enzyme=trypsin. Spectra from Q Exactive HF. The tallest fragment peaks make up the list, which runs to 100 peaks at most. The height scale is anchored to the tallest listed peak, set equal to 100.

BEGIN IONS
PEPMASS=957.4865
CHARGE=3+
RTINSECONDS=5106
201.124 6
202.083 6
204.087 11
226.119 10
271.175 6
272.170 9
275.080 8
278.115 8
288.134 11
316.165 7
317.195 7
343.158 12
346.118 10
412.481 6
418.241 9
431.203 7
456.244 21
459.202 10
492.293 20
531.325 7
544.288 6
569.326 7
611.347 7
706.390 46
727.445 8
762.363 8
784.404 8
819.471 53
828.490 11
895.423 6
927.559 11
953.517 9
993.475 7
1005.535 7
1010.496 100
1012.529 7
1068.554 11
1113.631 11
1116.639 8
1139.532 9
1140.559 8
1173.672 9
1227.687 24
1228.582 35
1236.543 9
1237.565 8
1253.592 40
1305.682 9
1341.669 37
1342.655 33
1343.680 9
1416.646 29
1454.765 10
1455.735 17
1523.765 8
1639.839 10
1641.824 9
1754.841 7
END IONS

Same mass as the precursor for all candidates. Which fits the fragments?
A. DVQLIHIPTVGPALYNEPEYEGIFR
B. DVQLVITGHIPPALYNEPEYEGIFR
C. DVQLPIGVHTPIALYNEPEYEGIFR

Answer A: DVQLIHIPTVGPALYNEPEYEGIFR.

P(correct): 90%
Peak assignments: y4 = 492.29; y6 = 784.40; y8 = 1010.50; y9 = 1139.53; y10 = 1253.59; y11 = 1416.65; y15 = 1754.84; b3 = 343.16; b4 = 456.24; b5 = 569.33; b6 = 706.39; b7 = 819.47; b10 = 1116.64; b11 = 1173.67; y3-17 = 418.24; y7-18 = 895.42; y8-17 = 993.48; y10-17 = 1236.54; internal TV = 201.12; internal GPA = 226.12; internal YN = 278.12